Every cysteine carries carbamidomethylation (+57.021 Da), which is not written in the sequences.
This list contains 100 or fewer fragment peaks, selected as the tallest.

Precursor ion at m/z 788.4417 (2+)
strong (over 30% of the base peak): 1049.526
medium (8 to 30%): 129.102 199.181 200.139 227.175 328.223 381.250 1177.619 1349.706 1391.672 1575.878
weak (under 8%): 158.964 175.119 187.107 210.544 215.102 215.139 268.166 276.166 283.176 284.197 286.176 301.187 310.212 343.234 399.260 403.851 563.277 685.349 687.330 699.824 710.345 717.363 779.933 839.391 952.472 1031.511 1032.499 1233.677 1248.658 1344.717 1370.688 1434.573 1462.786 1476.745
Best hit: IITAKPIEFSAETR
Assignment confidence: 0.99
Other possibilities: none close
PTMs: none
Chemical formula: C71H118N18O22
Theoretical neutral mass: 1574.8668 Da
Explained intensity: 77%
Bonds covered: 11 of 13
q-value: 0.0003
Source protein: Potassium-transporting ATPase ATP-binding subunit (kdpB, A0A060HPD2)
Protein positions: 372-385
Peak annotations: y1 +R 175.119 | y2 +T 276.166 | y5 +SAE 563.277 | y6 +F 710.345 | y7 +E 839.391 | y8 +I 952.472 | y9 +P 1049.526 | y10 +K 1177.619 | y11 +A 1248.658 | y12 +T 1349.706 | y13 +I 1462.786 | b2 +II 227.175 | b3 +T 328.223 | b4 +A 399.260 | y9-H2O 1031.511 | y9-NH3 1032.499 | b3-H2O 310.212 | b4-H2O 381.250 | a2 199.181 | parent-NH3 2+ 779.933 | parent 1575.878 | internal-AK 200.139 | internal-IT 215.139 | internal-ITA-H2O 268.166 | internal-TAK-H2O 283.176 | internal-ITA 286.176 | internal-TAK 301.187

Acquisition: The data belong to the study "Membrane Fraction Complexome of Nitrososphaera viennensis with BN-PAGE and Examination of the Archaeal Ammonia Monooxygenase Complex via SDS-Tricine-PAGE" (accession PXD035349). Sample source (organism): Nitrososphaera viennensis EN76. Recorded for this sample: strain: EN76; material: membrane fraction; medium: freshwater medium with ammonium chloride and pyruvate; setting: continuous bioreactor culture; extract: n-dodecyl-beta-D-maltoside solubilised membrane proteins, gel bands. Protease used: trypsin. Spectra from Q Exactive HF. These are deconvoluted peaks, so an ion of higher charge, the precursor included, can appear at its 1+ m/z.